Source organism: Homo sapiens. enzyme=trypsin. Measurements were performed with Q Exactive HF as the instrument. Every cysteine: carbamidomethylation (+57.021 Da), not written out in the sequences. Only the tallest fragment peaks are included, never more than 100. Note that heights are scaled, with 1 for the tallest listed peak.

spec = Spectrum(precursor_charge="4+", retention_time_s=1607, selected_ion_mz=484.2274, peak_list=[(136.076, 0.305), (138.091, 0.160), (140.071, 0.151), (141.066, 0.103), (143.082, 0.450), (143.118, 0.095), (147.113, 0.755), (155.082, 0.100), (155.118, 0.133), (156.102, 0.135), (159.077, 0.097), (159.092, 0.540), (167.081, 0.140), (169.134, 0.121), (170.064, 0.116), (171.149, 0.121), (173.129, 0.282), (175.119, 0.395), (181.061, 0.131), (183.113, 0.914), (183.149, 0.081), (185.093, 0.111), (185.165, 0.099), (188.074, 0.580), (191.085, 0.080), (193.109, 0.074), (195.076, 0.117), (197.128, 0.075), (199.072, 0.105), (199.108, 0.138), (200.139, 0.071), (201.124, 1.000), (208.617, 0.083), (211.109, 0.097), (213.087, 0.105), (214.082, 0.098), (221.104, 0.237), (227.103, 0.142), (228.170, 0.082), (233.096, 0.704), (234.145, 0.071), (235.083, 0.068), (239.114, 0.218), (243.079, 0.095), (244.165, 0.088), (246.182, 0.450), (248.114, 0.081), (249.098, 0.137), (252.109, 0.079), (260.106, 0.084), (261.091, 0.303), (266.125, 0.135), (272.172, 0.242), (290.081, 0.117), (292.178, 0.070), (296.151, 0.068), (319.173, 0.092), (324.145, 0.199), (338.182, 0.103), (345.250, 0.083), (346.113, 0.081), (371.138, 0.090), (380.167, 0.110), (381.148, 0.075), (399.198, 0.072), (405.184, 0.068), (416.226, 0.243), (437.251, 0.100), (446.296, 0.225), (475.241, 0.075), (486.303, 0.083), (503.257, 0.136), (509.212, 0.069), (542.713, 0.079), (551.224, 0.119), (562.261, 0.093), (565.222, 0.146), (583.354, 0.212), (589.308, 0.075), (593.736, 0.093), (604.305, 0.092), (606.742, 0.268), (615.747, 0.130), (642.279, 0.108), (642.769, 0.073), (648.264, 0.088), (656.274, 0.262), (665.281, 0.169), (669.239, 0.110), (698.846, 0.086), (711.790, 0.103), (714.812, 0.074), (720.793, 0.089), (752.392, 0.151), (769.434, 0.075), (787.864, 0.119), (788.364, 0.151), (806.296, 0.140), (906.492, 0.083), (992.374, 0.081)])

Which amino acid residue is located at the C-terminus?
K, lysine.

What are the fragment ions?
147.113: y1
159.092: imm W
173.129: y3^2
228.170: y2-H2O
233.096: a2
243.079: b2-H2O
246.182: y2
261.091: b2
292.178: y5^2
338.182: internal-HTV
345.250: y3
380.167: internal-NHQ
381.148: internal-ENH
437.251: internal-HTVV
446.296: y4
509.212: internal-ENHQ
583.354: y5
698.846: y11-H2O^2
769.434: y6
787.864: y12^2
788.364: y12^2+i
906.492: y7

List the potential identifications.
MEVCENHQHWHTVVK - 99%

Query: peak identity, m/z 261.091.
That's b2 at m/z 261.091, in other words the first 2 residues (ME), charge 1+.

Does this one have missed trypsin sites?
Missed sites: 0.

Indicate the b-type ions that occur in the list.
b2.